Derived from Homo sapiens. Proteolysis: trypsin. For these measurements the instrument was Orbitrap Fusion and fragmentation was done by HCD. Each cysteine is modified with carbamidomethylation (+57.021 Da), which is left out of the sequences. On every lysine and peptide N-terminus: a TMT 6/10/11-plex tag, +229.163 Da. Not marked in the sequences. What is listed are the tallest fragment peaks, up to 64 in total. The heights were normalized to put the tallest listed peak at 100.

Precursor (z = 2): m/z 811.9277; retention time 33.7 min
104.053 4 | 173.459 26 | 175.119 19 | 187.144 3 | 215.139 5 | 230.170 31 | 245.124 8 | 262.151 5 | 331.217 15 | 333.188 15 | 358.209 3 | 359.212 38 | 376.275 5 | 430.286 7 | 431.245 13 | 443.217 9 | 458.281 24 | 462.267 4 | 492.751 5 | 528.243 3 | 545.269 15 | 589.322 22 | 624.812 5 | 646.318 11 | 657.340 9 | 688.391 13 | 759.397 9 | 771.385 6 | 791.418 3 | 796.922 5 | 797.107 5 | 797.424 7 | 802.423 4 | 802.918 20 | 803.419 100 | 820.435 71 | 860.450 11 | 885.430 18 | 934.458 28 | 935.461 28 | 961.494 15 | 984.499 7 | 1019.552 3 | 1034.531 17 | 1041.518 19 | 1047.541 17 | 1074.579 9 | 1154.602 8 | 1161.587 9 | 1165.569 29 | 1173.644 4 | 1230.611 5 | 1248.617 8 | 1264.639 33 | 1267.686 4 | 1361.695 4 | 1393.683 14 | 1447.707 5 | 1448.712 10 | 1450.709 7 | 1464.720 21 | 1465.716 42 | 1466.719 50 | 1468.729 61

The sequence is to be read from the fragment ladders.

Precursor: m/z 811.9277; charge: 2+; neutral mass: 1621.841 Da.

y series, C-terminal residue first, counted from water plus a proton (19.018):
y1 175.119: +156.101 = R
y2 262.151: +87.032 = S
y4 462.267: +200.116 = a gap (could be L/I + S, or T + V, in either order)
y 820.435: +358.168 = a gap, left open
y 935.461: +115.026 = a gap consistent with D
y 1034.531: +99.070 = V
y 1165.569: +131.038 = M
y 1264.639: +99.070 = V
How far from the last y ion to MH+? 358.21 = E with the terminal +229.16

b fragments, read from the N-terminus, starting with one proton (1.007):
b1 359.212: +358.205 = E with the terminal +229.16
b2 458.281: +99.069 = V
b3 589.322: +131.041 = M
b4 688.391: +99.069 = V
b5 803.419: +115.028 = a gap consistent with D
b6 934.458: +131.039 = M
b7 1047.541: +113.083 = L/I
b8 1161.587: +114.046 = N
b9 1248.617: +87.030 = S
b10 1361.695: +113.078 = L/I
MH+ minus water minus the last b ion: 243.14 = a gap (could be R + S, in either order)

Putting the steps together: EVMV(115.028 Da)MLNSLSR. This is not a full sequence. Mass does not tell L from I, so L stands for either.

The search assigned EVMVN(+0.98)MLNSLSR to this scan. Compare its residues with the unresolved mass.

N(+0.98) weighs 115.027, for the gap of 115.028.
Whole peptide: calculated 1621.837 Da, measured 1621.841.

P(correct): 0.99
Ion assignments: 104.05 [immonium M], 175.12 [y1], 230.17 [intact tag], 245.12 [y2-17], 262.15 [y2], 331.22 [a1], 358.21 [y3-17], 359.21 [b1], 430.29 [a2], 458.28 [b2], 462.27 [y4], 589.32 [b3], 688.39 [b4], 802.42 [y7-18], 802.92 [p-18^2], 803.42 [b5], 820.44 [y7], 934.46 [b6], 935.46 [y8], 1019.55 [a7], 1034.53 [y9], 1047.54 [b7], 1161.59 [b8], 1165.57 [y10], 1230.61 [b9-18], 1248.62 [b9], 1264.64 [y11], 1361.70 [b10]